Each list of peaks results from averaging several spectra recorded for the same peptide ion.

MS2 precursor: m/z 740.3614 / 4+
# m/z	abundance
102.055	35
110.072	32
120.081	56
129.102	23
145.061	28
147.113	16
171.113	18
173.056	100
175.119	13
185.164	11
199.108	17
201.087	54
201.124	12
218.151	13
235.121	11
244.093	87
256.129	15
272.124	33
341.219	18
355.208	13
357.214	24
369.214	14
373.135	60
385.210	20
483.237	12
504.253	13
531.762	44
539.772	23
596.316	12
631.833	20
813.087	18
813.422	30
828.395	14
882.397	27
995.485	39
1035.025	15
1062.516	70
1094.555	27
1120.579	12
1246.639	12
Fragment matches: 102.055 (a1), 110.072 (imm(H)), 120.081 (imm(F)), 129.102 (y1-18), 147.113 (y1), 201.087 (b2), 201.124 (y2-17), 218.151 (y2), 256.129 (int. PTG), 355.208 (y3), 369.214 (int. PTGI), 483.237 (y8(2+)), 531.762 (y9(2+)), 813.087 (y22(3+)), 813.422 (y22(3+) isotope), 1035.025 (y18(2+)), 1062.516 (y9), 1246.639 (y11)
Peptide matches: {"EAEF(+44.99)PTGIMLEQHAIAIPHC(+57.02)EAIHAK": "90%"}
Explained intensity: 44%

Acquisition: Sampled organism(s): Escherichia coli. Tandem mass spectra were obtained by HCD.